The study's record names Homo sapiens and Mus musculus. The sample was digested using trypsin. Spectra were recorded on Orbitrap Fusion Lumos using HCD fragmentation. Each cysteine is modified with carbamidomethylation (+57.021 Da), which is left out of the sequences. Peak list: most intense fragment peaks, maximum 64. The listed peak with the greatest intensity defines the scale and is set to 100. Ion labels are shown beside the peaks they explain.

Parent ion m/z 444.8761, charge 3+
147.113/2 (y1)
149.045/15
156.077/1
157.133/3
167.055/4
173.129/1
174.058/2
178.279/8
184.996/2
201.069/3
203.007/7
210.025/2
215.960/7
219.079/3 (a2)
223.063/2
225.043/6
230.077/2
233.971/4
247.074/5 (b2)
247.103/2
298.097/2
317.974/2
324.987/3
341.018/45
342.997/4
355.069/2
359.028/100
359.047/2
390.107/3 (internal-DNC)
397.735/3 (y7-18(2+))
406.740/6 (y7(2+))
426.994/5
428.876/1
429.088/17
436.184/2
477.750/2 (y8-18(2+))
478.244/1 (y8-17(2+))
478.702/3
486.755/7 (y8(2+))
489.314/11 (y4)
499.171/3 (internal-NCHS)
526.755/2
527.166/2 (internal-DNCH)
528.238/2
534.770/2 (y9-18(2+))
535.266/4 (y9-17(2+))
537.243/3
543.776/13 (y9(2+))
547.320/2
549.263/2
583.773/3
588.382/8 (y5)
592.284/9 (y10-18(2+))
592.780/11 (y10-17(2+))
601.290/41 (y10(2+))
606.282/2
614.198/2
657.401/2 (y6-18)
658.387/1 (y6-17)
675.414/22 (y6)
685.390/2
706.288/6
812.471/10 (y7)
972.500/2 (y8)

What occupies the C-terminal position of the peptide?
The residue is lysine (K).

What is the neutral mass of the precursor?
M = (m/z − 1.00728) × 3 = 1331.606 Da.

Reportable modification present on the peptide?
No, there is none to report.

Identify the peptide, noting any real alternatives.
MDNCHSVSRVK, secure

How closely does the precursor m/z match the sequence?
Taking 444.8764 as the calculated m/z, the error equals -0.7 ppm.